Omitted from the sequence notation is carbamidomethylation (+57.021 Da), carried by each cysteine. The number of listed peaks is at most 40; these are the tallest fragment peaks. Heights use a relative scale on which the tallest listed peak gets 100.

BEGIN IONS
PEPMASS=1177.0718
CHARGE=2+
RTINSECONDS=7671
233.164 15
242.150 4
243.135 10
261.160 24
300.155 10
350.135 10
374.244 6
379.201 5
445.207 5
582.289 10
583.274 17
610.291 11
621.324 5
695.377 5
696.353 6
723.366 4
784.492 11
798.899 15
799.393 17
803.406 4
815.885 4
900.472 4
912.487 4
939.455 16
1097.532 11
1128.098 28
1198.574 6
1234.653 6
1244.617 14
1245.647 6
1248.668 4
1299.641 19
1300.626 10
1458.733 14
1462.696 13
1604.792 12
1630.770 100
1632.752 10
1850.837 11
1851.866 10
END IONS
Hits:
  LFLEGYPAYTTSAGWLGYTDK - secure
Chemical formula: C112H157N23O33 | Bond coverage: 11 of 20 | Protein: Mitochondrial enolase superfamily member 1 (NEMVEDRAFT_v1g157829, A7RF96) | Taxon: Nematostella vectensis | Stretches of unproven order: L1-F2, G5-Y6, P7-A8, S12-A13, G14-W15, G17-K21
Fragment matches: y5 (583.274); y6 (696.353); y8 (939.455); y10 (1097.532); y11 (1198.574); y12 (1299.641); y13 (1462.696); y15 (1630.770); y15++ (815.885); y17 (1850.837); b2 (261.160); b3 (374.244); b6 (723.366); a2 (233.164); a6 (695.377); LE internal (243.135); LEG internal (300.155); EGY internal (350.135)

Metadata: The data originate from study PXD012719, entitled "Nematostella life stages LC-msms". Biological source: Nematostella vectensis. Enzymatic digestion was performed using trypsin. Which instrument and fragmentation? Q Exactive and HCD.